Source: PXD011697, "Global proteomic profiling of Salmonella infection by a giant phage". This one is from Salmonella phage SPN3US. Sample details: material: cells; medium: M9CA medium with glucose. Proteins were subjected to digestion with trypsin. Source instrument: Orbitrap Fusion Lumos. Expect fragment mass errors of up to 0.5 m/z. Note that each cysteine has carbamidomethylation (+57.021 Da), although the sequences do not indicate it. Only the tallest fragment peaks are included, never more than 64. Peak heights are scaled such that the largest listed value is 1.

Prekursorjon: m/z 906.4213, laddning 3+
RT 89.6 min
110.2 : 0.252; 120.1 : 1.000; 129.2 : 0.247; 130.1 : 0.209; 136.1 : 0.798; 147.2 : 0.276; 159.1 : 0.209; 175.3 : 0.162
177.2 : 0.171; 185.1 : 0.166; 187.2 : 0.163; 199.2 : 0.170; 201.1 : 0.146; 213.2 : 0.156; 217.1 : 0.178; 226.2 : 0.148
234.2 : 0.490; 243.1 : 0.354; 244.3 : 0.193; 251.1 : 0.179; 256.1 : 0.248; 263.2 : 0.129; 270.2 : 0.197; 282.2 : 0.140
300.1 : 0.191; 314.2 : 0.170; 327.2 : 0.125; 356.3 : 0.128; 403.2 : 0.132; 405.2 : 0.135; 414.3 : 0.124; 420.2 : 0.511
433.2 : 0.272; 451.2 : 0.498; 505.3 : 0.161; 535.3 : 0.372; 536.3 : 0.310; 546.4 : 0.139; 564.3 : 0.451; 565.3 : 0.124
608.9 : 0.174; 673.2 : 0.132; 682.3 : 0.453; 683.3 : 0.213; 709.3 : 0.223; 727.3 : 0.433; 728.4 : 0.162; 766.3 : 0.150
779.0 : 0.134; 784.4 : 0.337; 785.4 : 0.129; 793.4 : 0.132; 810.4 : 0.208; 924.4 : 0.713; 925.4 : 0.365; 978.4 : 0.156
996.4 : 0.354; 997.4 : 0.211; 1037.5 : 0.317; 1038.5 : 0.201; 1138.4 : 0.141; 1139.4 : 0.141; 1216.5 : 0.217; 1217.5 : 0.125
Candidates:
1) EAIHLYGPDYGFDTTINQFDWSK (prob. 99%)
Modifications: none | Chemical formula: C126H173N29O39 | Mass error: -0.9 ppm | Matched intensity: 72% | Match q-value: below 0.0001 | Observed mass: 2716.242 Da | Residues whose order the peaks leave open: E1-A2, P8-G11, F12-T14
Explained peaks: 110.2: immonium H, 120.1: immonium F, 129.2: y1-H2O, 136.1: immonium Y, 147.2: y1, 159.1: immonium W, 201.1: b2, 217.1: y2-NH3, 226.2: b4^2, 234.2: y2, 314.2: b3, 403.2: y3-NH3, 420.2: y3, 433.2: b4-H2O, 451.2: b4, 535.3: y4, 546.4: b5-H2O, 564.3: b5, 565.3: b5 isotope, 608.9: b11^2, 682.3: y5, 683.3: y5 isotope, 709.3: b6-H2O, 727.3: b6, 728.4: b6 isotope, 766.3: b7-H2O, 784.4: b7, 785.4: b7 isotope, 810.4: y6, 924.4: y7, 925.4: y7 isotope, 978.4: b9-H2O, 996.4: b9 or y17^2, 1037.5: y8, 1038.5: y8 isotope, 1138.4: y9, 1216.5: b11, 1217.5: b11 isotope